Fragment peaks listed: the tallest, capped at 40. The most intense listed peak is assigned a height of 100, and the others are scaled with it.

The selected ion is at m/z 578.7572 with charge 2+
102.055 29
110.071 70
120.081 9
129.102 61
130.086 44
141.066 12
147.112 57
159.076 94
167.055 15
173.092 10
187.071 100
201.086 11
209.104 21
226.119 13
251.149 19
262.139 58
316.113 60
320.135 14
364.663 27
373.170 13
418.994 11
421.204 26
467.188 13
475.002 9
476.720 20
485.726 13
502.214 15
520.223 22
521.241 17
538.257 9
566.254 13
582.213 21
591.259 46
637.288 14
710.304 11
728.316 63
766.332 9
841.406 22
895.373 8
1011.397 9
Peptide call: DAELHAEEDK
Certainty: almost certain
Runners-up: none
Mods: none
Elemental formula: C47H73N13O21
Precursor mass error: -3.9 ppm
Backbone bonds with an ion: 9 of 9
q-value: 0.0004
Residues whose order the peaks leave open: none
Fragment matches:
m/z 102.055: imm. E
m/z 110.071: imm. H
m/z 129.102: y(1)-18
m/z 130.086: y(1)-17
m/z 147.112: y(1)
m/z 159.076: a(2)
m/z 173.092: int. AE-28
m/z 187.071: b(2)
m/z 201.086: int. AE
m/z 209.104: int. HA
m/z 251.149: int. LH
m/z 262.139: y(2)
m/z 316.113: b(3)
m/z 364.663: y(6)^2+
m/z 373.170: y(3)-18
m/z 421.204: y(7)^2+
m/z 467.188: int. HAEE
m/z 476.720: y(8)-18^2+
m/z 485.726: y(8)^2+
m/z 502.214: y(4)-18
m/z 520.223: y(4)
m/z 521.241: y(9)^2+
m/z 538.257: a(5)
m/z 566.254: b(5)
m/z 591.259: y(5)
m/z 637.288: b(6)
m/z 710.304: y(6)-18
m/z 728.316: y(6)
m/z 766.332: b(7)
m/z 841.406: y(7)
m/z 895.373: b(8)

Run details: Protein digestion was performed with trypsin. Mass spectrometer: Q Exactive. Fragmentation method: HCD.